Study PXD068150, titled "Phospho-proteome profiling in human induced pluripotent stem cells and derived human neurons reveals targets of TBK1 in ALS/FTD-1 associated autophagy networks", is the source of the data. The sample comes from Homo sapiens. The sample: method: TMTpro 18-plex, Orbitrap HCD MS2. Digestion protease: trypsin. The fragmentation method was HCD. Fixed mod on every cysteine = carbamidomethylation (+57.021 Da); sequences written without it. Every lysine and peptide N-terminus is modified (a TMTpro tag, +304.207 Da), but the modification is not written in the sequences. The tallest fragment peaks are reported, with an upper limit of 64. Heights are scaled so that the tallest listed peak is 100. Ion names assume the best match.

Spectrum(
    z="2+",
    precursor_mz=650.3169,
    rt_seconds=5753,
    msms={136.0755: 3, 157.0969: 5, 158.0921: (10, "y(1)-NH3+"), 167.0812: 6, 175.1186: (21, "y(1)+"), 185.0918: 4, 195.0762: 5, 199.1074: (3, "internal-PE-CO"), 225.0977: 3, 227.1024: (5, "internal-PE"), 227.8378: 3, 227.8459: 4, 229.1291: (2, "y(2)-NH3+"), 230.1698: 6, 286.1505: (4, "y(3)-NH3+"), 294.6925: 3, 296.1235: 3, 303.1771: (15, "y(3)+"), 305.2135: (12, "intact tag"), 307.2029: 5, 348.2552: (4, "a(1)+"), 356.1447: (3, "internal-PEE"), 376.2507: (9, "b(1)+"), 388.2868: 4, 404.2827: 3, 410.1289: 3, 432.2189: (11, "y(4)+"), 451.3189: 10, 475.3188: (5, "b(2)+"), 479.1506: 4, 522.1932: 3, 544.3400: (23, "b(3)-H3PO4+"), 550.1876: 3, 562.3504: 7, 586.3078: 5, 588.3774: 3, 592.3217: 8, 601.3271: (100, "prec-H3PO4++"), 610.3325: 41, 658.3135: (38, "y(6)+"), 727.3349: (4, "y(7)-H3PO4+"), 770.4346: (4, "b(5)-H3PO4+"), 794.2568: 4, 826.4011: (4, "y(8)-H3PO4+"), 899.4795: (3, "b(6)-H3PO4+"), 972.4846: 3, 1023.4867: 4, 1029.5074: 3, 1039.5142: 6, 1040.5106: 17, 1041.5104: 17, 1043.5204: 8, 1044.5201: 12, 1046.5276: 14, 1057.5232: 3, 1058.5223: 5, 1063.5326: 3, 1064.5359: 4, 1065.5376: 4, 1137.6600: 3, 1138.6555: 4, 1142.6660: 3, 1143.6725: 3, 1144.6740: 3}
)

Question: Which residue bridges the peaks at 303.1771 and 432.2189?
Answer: The gap comes to 129.0418. The residue that fits is glutamate (E), residue mass 129.0426.

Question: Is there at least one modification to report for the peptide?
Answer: Yes, this peptide has phosphorylation on S3.

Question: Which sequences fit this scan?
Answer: AVS(+79.97)PEEGAR (very high, 99%)

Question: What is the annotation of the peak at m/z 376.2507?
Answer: Identity of m/z 376.2507: b(1)+ - the first residue (A), charge 1+.

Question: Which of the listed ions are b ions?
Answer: b1 and b2.